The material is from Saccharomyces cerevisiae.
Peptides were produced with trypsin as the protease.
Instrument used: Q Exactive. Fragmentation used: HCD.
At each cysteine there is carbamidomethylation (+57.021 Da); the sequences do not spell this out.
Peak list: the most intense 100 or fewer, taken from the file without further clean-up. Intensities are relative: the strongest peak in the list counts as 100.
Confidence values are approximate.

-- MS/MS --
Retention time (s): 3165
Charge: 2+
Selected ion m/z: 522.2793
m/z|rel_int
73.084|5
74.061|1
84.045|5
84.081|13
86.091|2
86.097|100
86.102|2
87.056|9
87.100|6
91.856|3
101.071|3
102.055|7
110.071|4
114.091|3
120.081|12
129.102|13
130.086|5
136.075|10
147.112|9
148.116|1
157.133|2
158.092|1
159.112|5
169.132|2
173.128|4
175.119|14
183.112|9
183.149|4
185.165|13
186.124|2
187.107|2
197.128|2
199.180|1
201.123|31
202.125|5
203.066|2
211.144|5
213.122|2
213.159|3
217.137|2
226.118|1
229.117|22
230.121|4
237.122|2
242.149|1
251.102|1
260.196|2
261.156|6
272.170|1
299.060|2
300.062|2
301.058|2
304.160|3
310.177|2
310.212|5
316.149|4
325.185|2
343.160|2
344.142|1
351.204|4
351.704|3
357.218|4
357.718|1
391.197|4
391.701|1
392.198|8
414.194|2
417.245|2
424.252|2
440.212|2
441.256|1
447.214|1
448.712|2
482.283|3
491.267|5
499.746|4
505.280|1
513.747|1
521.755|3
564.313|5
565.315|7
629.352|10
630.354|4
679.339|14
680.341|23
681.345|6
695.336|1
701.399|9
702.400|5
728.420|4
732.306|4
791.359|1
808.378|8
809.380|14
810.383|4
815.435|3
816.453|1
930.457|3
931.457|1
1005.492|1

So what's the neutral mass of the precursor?
1042.544 Da, where the mass equals 2 times (m/z − 1.00728).

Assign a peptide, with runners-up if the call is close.
IDNPIVMNK
Est. probability: 99%

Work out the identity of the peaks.
* 84.08 = imm K-NH3
* 86.10 = imm L/I
* 87.06 = imm N
* 87.10 = imm L/I+i
* 129.10 = y1-H2O
* 130.09 = y1-NH3
* 147.11 = y1
* 148.12 = y1+i
* 201.12 = a2
* 202.13 = a2+i
* 229.12 = b2
* 230.12 = b2+i
* 261.16 = y2
* 310.21 = int. PIV
* 325.19 = int. NPI
* 343.16 = b3
* 351.20 = y6^2
* 351.70 = y6^2+i
* 392.20 = y3
* 424.25 = int. NPIV
* 440.21 = b4
* 491.27 = y4
* 701.40 = y6
* 702.40 = y6+i
* 815.44 = y7
* 930.46 = y8
* 931.46 = y8+i

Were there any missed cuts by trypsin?
None present.